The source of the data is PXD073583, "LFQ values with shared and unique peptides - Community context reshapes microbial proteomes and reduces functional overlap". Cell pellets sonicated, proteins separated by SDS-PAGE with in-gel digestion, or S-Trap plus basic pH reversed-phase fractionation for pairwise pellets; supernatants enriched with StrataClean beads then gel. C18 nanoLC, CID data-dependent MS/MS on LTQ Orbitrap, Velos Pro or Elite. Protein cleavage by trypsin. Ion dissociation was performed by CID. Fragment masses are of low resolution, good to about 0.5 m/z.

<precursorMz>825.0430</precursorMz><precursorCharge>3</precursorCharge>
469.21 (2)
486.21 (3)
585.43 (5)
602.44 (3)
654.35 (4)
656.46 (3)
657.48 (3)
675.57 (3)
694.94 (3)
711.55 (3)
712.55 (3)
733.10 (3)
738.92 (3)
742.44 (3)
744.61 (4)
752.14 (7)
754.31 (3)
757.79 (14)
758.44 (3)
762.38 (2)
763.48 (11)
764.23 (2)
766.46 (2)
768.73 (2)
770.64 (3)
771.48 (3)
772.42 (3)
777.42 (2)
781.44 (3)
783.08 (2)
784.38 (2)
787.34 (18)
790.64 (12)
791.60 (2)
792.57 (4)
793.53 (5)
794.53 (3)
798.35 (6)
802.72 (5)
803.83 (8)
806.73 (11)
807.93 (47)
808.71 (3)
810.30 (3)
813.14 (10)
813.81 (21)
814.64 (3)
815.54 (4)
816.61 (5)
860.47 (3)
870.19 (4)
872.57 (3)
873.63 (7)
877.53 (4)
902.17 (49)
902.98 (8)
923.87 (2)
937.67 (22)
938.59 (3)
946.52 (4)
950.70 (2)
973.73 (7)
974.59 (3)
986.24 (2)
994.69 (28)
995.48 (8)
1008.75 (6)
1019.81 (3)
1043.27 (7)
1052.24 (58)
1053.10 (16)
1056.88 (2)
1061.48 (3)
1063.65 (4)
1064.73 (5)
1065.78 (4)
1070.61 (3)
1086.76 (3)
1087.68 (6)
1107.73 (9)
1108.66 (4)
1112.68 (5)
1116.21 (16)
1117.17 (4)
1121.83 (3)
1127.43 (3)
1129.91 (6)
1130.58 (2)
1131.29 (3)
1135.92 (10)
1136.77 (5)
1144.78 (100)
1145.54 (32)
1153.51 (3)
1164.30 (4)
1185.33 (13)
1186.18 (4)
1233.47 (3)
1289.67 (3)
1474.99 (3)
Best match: NAGQDNAGVEEVDLDSM[Oxidation]LSHLDK, probability 99%
Modifications: oxidation on M17 | Calculated mass: 2472.1075 Da | Intensity explained: 47% | Backbone bonds with an ion: 12 of 22 | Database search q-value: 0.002 | Protein match: Polymer-forming protein (SAMN02745229_03304, A0A1M6CB64) | Position in protein: 29-51 | Species: Butyrivibrio fibrisolvens
What each peak is: b5 486.21 | y6 712.55 | y21+++ 763.48 | y22+++ 787.34 | b16++ 807.93 | y16++ 902.17 | y17++ 937.67 | y8 946.52 | y18++ 994.69 | y19++ 1052.24 | y9 1061.48 | y20++ 1116.21 | y21-H2O++ or y21-NH3++ 1135.92 | y21++ 1144.78 | y11 1289.67